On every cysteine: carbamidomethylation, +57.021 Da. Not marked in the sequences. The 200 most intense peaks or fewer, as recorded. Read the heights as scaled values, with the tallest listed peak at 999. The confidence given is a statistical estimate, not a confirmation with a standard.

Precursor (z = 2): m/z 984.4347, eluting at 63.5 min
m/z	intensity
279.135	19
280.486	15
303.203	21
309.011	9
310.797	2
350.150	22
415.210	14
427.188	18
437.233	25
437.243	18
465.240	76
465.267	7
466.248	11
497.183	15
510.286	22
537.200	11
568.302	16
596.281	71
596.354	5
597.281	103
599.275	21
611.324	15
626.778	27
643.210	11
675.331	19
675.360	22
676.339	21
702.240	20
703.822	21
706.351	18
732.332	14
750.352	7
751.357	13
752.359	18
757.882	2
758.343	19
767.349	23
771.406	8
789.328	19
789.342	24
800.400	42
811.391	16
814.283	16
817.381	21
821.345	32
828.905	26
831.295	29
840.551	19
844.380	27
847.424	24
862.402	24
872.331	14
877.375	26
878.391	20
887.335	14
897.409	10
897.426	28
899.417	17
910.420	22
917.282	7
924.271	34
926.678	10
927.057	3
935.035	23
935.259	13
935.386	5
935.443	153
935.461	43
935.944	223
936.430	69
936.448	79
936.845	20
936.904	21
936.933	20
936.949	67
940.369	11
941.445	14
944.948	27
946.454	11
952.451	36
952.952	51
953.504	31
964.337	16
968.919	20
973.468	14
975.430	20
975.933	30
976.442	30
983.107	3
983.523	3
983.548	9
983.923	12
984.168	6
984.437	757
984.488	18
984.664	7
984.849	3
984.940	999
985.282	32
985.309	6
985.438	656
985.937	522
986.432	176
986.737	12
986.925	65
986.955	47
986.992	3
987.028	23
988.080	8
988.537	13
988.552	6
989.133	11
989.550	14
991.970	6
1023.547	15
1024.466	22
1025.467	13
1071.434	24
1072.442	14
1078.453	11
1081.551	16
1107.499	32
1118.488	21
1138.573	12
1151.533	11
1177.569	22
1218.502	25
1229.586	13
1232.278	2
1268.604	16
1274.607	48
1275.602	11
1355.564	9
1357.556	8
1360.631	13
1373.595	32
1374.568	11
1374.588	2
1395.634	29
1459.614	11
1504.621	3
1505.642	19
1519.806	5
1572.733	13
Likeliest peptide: DVLHMPGFLAGQCDLS[+79.9663]K
Match probability: 95%
Competing matches: none close
Elemental formula: C82H131N22O28PS2 | Calculated mass: 1966.8682 Da | Share of listed intensity explained: 23% | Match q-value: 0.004
Ion assignments: 427.188 [y3], 702.240 [y5], 887.335 [y7], 1071.434 [y9], 1218.502 [y10], 877.375 [y15^2], 465.240 [b4], 596.281 [b5], 750.352 [b7], 897.426 [b8], 1081.551 [b10], 1138.573 [b11], 732.332 [y6-H3PO4], 789.342 [y7-H3PO4], 940.369 [y8-H2O], 973.468 [y9-H3PO4], 1177.569 [y11-H3PO4], 1274.607 [y12-H3PO4], 1355.564 [y12-NH3], 675.331 [b6-H2O], 862.402 [b16-H3PO4^2], 437.243 [a4], 935.461 [precursor-H3PO4^2], 975.430 [precursor-H2O^2], 975.933 [precursor-NH3^2], 984.437 [precursor^2], 466.248 [b4 13C], 976.442 [precursor-NH3^2 13C], 1072.442 [y9 13C], 1275.602 [y12-H3PO4 13C]

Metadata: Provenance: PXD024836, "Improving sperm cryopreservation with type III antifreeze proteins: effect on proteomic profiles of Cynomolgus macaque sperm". Sample conditions: organism: Macaca fascicularis; material: sperm. Peptides were produced with trypsin as the protease. The experiment used timsTOF Pro as its mass spectrometer.